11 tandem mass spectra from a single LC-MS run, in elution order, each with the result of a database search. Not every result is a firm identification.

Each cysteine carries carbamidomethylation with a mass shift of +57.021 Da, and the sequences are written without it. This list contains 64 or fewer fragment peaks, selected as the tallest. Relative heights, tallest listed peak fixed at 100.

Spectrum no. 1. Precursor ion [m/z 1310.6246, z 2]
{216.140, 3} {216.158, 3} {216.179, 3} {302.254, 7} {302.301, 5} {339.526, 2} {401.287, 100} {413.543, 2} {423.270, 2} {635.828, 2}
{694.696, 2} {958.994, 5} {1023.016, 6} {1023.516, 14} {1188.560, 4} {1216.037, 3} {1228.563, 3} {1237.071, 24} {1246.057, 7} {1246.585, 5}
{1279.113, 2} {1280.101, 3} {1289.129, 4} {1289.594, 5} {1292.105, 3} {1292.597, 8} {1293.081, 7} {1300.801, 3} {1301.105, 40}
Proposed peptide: unidentified

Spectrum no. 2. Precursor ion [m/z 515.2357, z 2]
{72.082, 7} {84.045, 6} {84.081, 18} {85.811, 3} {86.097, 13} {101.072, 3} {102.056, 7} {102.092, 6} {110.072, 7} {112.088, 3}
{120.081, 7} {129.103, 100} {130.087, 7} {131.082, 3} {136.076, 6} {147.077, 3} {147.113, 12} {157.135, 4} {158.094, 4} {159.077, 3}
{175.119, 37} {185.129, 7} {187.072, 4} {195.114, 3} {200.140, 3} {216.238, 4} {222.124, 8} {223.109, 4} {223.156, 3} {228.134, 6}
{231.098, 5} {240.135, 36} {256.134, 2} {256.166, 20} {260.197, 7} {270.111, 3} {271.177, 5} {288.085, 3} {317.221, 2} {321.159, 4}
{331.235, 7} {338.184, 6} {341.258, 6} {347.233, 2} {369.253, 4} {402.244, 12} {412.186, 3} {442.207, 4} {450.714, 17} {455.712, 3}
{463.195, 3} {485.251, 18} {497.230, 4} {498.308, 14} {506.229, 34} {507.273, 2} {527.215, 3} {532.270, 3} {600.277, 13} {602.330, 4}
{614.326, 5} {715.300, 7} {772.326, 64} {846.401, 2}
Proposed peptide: EKGDDFYR - firm
PTMs: none
Elemental formula: C45H64N12O16
Monoisotopic mass: 1028.4563 Da
Precursor mass error: +0.5 ppm
Protein match: Uncharacterized protein (Esi_0189_0025, D7FPF1)
Protein's organism: Ectocarpus siliculosus
Residues the ladder does not order: none
Matched peaks: 84.045 is E-H2O immonium; 84.081 is K-NH3 immonium; 102.056 is a1; 112.088 is R-NH3 immonium; 120.081 is F immonium; 136.076 is Y immonium; 158.094 is y1-NH3; 175.119 is y1; 240.135 is b2-H2O; 288.085 is int GDD; 321.159 is y2-NH3; 338.184 is y2; 412.186 is b4-H2O; 450.714 is y7^2+; 485.251 is y3; 506.229 is precursor-H2O^2+; 527.215 is b5-H2O; 600.277 is y4; 715.300 is y5; 772.326 is y6

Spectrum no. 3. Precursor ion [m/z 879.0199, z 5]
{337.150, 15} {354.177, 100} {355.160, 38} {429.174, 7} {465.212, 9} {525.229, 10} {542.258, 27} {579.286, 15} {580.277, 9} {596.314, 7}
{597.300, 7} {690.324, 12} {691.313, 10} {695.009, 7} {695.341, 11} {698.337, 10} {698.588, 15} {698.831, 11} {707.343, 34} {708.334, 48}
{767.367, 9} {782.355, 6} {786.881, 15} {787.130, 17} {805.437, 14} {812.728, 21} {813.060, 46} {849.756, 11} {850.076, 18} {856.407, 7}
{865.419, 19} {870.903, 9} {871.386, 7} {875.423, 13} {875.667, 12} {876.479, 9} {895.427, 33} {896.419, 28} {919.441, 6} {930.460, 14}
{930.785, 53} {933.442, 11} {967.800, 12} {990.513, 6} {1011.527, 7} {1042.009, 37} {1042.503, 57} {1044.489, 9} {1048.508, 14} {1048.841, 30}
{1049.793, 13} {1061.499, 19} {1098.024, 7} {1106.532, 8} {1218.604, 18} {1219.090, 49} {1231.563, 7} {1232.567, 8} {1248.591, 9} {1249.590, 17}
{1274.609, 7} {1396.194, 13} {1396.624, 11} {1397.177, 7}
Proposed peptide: no confident match

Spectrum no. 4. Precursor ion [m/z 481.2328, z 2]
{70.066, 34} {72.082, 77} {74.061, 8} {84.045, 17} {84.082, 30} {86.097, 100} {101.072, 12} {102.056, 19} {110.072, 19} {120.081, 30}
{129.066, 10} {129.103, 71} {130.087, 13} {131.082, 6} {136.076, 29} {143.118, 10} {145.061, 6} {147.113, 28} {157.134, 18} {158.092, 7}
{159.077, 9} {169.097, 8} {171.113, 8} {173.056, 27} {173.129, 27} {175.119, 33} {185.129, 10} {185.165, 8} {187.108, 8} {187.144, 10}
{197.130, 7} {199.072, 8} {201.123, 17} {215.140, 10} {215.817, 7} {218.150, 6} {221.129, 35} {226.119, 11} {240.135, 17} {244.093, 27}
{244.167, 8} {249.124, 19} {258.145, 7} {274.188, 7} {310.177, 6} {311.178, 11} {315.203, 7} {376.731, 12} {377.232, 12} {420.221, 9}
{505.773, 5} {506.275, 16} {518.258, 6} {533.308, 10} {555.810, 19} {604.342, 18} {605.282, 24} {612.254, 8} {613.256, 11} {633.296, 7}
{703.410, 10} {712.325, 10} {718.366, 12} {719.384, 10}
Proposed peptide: DGALSDEVR - good
PTMs: none
Elemental formula: C38H64N12O17
Monoisotopic mass: 960.4512 Da
Precursor mass error: -0.2 ppm
Protein match: Uncharacterized protein (Esi_0008_0222, D7G758)
Protein's organism: Ectocarpus siliculosus
Residues the ladder does not order: D1-G2, D6-E7
Matched peaks: 72.082 is V immonium; 84.045 is E-H2O immonium; 86.097 is L/I immonium; 102.056 is E immonium; 145.061 is a2; 158.092 is y1-NH3; 173.056 is b2; 175.119 is y1; 244.093 is b3; 274.188 is y2; 518.258 is y4; 605.282 is y5; 718.366 is y6

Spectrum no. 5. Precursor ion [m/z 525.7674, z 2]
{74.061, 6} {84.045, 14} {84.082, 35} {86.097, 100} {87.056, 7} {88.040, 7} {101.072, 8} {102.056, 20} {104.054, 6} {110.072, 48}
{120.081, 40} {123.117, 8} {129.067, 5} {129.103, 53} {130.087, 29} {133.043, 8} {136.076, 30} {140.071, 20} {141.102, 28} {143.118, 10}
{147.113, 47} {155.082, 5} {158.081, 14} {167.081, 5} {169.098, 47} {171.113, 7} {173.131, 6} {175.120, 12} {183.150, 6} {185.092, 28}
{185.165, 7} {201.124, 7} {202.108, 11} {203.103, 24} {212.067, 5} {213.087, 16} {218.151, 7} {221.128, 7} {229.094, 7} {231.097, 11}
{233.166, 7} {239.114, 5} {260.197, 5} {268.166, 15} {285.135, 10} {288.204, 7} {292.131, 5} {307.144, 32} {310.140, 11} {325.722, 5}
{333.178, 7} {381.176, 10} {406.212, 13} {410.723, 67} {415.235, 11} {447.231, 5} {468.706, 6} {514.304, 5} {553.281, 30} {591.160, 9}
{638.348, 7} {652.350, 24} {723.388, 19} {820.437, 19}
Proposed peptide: ETPAVFVCK - firm
PTMs: only the fixed ones
Elemental formula: C47H75N11O14S
Monoisotopic mass: 1049.5216 Da
Precursor mass error: -1.3 ppm
Protein match: UDP-glucose 6-dehydrogenase (UGD, D7FGR7)
Protein's organism: Ectocarpus siliculosus
Residues the ladder does not order: E1-T2
Matched peaks: 74.061 is T immonium; 84.045 is E-H2O immonium; 84.082 is K-NH3 immonium; 102.056 is a1; 120.081 is F immonium; 129.103 is y1-H2O; 130.087 is y1-NH3; 133.043 is C(cam) immonium; 147.113 is y1; 203.103 is a2; 213.087 is b2-H2O; 231.097 is b2; 268.166 is int PAV; 307.144 is y2; 310.140 is b3-H2O; 381.176 is b4-H2O; 406.212 is y3; 410.723 is y7^2+; 415.235 is int PAVF; 514.304 is int PAVFV; 553.281 is y4; 652.350 is y5; 723.388 is y6; 820.437 is y7

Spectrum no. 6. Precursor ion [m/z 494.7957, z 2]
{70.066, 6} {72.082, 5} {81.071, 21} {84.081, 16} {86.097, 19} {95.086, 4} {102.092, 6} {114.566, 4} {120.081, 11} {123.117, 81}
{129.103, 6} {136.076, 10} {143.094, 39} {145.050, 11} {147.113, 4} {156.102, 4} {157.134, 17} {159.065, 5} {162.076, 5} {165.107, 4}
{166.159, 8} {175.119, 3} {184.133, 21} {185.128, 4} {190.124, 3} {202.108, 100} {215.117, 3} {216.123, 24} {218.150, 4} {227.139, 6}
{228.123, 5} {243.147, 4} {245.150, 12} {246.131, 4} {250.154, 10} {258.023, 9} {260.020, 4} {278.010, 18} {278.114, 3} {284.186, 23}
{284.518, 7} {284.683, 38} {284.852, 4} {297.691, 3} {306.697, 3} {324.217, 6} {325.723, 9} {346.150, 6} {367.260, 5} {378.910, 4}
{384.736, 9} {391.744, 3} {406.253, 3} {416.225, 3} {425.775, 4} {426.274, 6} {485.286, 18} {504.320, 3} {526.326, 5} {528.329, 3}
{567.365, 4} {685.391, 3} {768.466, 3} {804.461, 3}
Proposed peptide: unassigned

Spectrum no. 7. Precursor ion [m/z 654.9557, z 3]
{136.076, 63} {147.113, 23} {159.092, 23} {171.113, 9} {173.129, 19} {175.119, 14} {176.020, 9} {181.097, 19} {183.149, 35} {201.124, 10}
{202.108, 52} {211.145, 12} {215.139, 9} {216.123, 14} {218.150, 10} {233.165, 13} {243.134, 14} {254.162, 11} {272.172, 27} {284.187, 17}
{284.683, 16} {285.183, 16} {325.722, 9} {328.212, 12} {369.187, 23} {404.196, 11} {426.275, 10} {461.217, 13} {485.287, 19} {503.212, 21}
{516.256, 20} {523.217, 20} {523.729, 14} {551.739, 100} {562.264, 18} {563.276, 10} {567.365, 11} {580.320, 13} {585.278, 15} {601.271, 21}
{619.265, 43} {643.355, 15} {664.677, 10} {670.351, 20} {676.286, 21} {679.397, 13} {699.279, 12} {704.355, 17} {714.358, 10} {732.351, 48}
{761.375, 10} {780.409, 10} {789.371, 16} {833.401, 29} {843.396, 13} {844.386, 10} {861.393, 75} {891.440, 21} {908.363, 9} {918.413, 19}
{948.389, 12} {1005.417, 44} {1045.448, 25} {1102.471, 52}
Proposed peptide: no peptide assigned

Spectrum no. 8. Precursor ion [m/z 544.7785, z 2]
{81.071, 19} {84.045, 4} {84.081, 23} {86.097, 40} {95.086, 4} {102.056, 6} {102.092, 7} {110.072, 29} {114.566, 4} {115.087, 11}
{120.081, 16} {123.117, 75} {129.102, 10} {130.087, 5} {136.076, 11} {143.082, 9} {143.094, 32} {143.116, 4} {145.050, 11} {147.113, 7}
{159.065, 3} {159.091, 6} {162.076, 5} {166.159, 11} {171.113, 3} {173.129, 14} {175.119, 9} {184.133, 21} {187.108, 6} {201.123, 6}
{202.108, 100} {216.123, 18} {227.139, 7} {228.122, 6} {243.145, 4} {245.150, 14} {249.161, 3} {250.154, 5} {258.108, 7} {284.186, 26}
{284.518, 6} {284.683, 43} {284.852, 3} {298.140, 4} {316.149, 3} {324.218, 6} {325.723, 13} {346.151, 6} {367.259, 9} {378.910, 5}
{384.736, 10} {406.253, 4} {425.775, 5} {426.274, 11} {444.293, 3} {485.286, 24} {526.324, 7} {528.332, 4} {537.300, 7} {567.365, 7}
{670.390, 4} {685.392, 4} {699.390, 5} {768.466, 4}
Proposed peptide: no confident match

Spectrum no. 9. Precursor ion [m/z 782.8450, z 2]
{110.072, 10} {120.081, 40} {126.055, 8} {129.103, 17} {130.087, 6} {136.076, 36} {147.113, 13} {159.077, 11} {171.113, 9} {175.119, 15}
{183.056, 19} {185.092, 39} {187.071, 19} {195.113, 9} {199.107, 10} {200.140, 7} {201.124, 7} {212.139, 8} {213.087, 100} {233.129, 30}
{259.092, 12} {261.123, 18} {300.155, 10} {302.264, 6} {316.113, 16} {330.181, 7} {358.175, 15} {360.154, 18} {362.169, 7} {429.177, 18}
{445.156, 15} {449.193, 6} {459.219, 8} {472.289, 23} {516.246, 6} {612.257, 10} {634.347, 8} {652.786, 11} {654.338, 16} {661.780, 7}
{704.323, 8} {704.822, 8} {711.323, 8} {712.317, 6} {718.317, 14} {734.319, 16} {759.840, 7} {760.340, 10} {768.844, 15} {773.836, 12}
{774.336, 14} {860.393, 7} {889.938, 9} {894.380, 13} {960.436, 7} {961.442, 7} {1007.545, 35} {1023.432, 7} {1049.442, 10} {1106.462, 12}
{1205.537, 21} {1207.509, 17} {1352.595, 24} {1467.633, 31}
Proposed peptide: no reliable match

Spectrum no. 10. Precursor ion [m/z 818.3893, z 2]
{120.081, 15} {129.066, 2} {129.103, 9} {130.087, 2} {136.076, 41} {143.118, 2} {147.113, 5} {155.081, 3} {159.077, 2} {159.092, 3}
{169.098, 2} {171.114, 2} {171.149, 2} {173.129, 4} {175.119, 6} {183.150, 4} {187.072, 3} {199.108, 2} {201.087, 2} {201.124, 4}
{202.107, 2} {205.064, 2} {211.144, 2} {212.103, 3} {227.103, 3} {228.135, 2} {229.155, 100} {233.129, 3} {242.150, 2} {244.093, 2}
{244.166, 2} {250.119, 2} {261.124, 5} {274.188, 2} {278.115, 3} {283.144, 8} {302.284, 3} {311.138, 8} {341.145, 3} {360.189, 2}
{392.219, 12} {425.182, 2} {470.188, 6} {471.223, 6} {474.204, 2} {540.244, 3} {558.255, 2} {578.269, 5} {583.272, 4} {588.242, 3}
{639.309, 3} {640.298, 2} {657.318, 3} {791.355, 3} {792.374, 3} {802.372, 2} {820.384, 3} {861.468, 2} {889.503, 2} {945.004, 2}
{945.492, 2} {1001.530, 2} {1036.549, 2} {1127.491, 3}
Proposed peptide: YFYNPSTGQSVYPL - tentative
Matched peaks: 120.081 is F immonium; 136.076 is Y immonium; 159.077 is int TG; 211.144 is y2-H2O; 212.103 is int NP; 229.155 is y2; 233.129 is int YP-CO; 250.119 is int YN-CO; 261.124 is int YP; 278.115 is int YN; 283.144 is a2; 311.138 is b2; 360.189 is int VYP; 392.219 is y3; 425.182 is int FYN; 471.223 is int PSTGQ; 474.204 is b3; 558.255 is int PSTGQS; 588.242 is b4; 1127.491 is b10-H2O

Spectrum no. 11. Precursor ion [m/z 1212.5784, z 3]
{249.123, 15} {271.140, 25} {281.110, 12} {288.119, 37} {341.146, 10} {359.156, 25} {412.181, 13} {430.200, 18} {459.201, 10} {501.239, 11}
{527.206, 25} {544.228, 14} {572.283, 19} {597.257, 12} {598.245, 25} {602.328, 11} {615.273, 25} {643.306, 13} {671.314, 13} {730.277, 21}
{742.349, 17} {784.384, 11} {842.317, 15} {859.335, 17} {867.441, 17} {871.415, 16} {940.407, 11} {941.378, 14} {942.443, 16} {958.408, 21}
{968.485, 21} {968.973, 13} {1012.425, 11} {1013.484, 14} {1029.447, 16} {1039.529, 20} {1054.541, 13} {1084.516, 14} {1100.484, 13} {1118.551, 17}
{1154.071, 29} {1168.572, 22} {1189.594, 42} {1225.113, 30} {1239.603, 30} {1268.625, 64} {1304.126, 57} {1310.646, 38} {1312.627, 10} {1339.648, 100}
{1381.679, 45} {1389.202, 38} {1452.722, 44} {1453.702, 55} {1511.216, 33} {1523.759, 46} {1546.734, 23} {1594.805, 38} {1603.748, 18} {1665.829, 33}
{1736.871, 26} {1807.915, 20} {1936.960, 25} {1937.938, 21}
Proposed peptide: none found

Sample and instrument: Organism of origin: Ectocarpus siliculosus. Experimental condition: strain: Ec32; material: histones from isolated nuclei; extract: acid-extracted histones, SDS-PAGE gel band, protease digest. The protease here was trypsin. Fragmentation: HCD; instrument: Q Exactive HF-X.